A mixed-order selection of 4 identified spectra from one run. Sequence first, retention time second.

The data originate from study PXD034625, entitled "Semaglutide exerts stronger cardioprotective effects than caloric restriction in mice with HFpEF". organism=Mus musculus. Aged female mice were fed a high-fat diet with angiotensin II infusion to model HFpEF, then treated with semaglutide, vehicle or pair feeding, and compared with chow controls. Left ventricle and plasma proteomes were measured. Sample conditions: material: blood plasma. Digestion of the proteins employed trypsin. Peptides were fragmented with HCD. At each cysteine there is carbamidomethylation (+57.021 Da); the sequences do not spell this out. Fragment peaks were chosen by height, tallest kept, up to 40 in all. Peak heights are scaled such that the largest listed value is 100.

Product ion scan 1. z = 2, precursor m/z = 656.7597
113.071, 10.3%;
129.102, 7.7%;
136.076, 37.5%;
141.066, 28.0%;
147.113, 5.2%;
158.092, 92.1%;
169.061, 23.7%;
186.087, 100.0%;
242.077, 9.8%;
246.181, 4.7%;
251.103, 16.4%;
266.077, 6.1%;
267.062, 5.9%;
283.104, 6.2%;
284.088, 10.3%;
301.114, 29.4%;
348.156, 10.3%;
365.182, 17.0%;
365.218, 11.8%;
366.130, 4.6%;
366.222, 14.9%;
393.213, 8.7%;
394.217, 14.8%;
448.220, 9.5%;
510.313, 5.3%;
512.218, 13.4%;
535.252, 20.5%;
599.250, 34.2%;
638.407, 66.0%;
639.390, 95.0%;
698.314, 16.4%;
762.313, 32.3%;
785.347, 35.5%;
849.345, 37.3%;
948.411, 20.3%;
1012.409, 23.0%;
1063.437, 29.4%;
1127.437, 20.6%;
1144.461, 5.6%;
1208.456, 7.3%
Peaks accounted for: {"147.11": "y1", "365.18": "y2", "512.22": "y3", "599.25": "y4", "762.31": "y5", "849.35": "y6", "1012.41": "y7", "1127.44": "y8", "186.09": "b2", "301.11": "b3", "129.10": "y1-H2O", "348.16": "y2-NH3", "448.22": "y3-CH4SO", "535.25": "y4-CH4SO", "698.31": "y5-CH4SO", "785.35": "y6-CH4SO", "948.41": "y7-CH4SO", "1063.44": "y8-CH4SO", "169.06": "b2-NH3", "283.10": "b3-H2O", "284.09": "b3-NH3", "158.09": "a2", "251.10": "internal YS", "366.13": "internal DYS", "136.08": "Imm-Y"}
Leading candidate: NADYSYSM(+15.99)W(+31.99)K
Reliability: good, 90%
Recorded at 20.7 min

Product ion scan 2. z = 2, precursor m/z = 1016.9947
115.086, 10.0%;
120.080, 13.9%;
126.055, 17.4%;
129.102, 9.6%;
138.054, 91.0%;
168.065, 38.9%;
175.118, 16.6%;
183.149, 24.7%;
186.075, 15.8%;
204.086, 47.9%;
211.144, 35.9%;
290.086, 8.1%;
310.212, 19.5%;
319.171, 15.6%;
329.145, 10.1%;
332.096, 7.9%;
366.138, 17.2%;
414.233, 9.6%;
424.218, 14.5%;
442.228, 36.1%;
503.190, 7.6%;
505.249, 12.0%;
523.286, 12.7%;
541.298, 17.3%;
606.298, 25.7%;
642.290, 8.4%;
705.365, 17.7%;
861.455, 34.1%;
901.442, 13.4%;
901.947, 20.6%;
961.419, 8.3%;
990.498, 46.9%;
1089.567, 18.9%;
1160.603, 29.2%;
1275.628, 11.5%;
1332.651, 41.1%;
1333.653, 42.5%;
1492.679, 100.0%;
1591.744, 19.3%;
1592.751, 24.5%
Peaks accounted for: {"175.12": "y1", "319.17": "y3", "505.25": "y4", "606.30": "y5", "705.37": "y6", "861.46": "y8", "990.50": "y9", "1089.57": "y10", "1160.60": "y11", "1275.63": "y12", "1332.65": "y13", "1492.68": "y14", "1591.74": "y15", "901.44": "y17 2+", "329.15": "b4", "442.23": "b5", "541.30": "b6", "424.22": "b5-H2O", "523.29": "b6-H2O", "414.23": "a5", "183.15": "internal PL-CO", "211.14": "internal PL", "310.21": "internal PLV", "642.29": "internal PLVCGD", "901.95": "y17 2+ isotope", "1333.65": "y13 isotope", "1592.75": "y15 isotope"}
Leading candidate: SGSPLVCGDAVEGVVTWGSR
Reliability: firm, 99%
Recorded at 50.1 min

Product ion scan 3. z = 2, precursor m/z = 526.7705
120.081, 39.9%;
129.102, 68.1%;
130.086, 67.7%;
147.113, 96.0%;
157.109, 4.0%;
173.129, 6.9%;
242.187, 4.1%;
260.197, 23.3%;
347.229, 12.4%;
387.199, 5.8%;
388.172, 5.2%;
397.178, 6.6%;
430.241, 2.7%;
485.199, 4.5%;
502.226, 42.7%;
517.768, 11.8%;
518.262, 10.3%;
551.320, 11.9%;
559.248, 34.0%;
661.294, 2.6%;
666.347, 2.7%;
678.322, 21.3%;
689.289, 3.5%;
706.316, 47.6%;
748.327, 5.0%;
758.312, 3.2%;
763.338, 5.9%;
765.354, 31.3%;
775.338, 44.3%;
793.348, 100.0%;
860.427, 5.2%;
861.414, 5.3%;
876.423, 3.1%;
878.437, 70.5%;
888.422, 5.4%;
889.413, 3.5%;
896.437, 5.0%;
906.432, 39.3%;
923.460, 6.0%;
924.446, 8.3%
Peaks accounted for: {"147.11": "y1", "260.20": "y2", "347.23": "y3", "551.32": "y5", "666.35": "y6", "896.44": "y8", "387.20": "b3", "502.23": "b4", "559.25": "b5", "706.32": "b6", "793.35": "b7", "397.18": "b7 2+", "906.43": "b8", "129.10": "y1-H2O", "130.09": "y1-NH3", "242.19": "y2-H2O", "485.20": "b4-NH3", "689.29": "b6-NH3", "775.34": "b7-H2O", "388.17": "b7-H2O 2+", "888.42": "b8-H2O", "889.41": "b8-NH3", "678.32": "a6", "765.35": "a7", "878.44": "a8", "517.77": "parent-H2O 2+", "518.26": "parent-NH3 2+", "120.08": "Imm-F"}
Leading candidate: RTEDGFSLK
Reliability: firm, 99%
Recorded at 24.6 min

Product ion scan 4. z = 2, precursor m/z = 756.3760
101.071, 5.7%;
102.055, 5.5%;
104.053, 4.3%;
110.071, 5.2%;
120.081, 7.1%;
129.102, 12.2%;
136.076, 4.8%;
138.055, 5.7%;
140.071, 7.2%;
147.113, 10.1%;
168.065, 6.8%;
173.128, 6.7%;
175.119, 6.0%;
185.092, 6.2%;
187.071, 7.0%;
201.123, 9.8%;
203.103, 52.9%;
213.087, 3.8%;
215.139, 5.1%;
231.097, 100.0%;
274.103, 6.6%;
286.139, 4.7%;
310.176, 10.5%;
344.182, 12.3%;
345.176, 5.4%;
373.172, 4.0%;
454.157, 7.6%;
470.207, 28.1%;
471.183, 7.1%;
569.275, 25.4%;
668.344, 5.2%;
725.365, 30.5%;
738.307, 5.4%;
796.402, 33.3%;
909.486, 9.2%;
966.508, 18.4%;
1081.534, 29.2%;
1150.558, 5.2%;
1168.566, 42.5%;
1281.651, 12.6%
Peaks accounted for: {"147.11": "y1", "310.18": "y2", "470.21": "y3", "569.28": "y4", "668.34": "y5", "725.37": "y6", "796.40": "y7", "909.49": "y8", "966.51": "y9", "1081.53": "y10", "1168.57": "y11", "1281.65": "y12", "231.10": "b2", "344.18": "b3", "129.10": "y1-H2O", "1150.56": "y11-H2O", "213.09": "b2-H2O", "203.10": "a2", "173.13": "internal LS-CO", "201.12": "internal LS", "286.14": "internal N(+0.98)GL", "373.17": "internal LSN(+0.98)G", "102.06": "Imm-E", "136.08": "Imm-Y"}
Leading candidate: TELSN(+0.98)GLAGVVCYK
Reliability: firm, 99%
Recorded at 40.1 min